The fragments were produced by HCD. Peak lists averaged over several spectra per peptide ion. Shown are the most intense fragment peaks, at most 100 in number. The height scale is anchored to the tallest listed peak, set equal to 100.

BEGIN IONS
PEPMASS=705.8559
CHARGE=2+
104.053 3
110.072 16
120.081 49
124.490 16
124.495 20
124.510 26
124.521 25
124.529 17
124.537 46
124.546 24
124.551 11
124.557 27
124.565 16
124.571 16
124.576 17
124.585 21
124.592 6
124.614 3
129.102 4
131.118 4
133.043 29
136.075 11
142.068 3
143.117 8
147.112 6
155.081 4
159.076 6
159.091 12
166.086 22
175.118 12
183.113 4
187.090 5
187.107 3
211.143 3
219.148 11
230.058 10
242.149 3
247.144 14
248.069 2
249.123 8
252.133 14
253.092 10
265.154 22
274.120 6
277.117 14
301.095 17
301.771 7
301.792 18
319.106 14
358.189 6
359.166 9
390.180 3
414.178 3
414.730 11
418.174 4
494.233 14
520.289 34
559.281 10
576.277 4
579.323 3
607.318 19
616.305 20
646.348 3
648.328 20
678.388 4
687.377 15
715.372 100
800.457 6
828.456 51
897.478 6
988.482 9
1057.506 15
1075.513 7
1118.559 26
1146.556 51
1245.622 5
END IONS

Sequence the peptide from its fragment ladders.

The precursor's neutral mass is 1409.697 Da, given m/z 705.8559 and charge 2+.

The b-ion series, read from the N-terminus, with a start of 1.007 (one proton):
b(n) 359.166: +358.159 = a stretch that the mass alone does not identify
b(n) 559.281: +200.115 = possibly L/I + S, or T + V
b(n) 616.305: +57.024 = G
b(n) 715.372: +99.067 = V
b(n) 828.456: +113.084 = L/I
b(n) 988.482: +160.026 = possibly C + G
b(n) 1075.513: +87.031 = S
b(n) 1146.556: +71.043 = A
b(n) 1245.622: +99.066 = V
Subtract the last b ion from the whole peptide (MH+, less water): 147.07 = F

Combined: [gap 358.159][gap 200.115]GVL[gap 160.026]SAVF. These steps give only the mass of each gap. I and L are not distinguished.

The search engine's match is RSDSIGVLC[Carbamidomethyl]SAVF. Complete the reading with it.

RSD accounts for the 358.159 gap (calc. 358.160).
SI accounts for the 200.115 gap (calc. 200.116).
C[Carbamidomethyl] accounts for the 160.026 gap (calc. 160.031).
Whole peptide: calculated 1409.697 Da, measured 1409.697.

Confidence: almost certain, 99%
Fragment assignments: immonium F 120.081, immonium C(cam) 133.043, y(1)+ 166.086, y(2)-H2O+ 247.144, y(2)+ 265.154, int C[Carbamidomethyl]SA-H2O 301.095, int C[Carbamidomethyl]SA 319.106, b(7)++ 358.189, b(3)+ 359.166, b(8)++ 414.730, int C[Carbamidomethyl]SAV 418.174, b(5)+ 559.281, b(6)+ 616.305, a(7)+ 687.377, b(7)+ 715.372, a(8)+ 800.457, b(8)+ 828.456, b(9)+ 988.482, b(10)-H2O+ 1057.506, b(10)+ 1075.513, a(11)+ 1118.559, b(11)+ 1146.556, b(12)+ 1245.622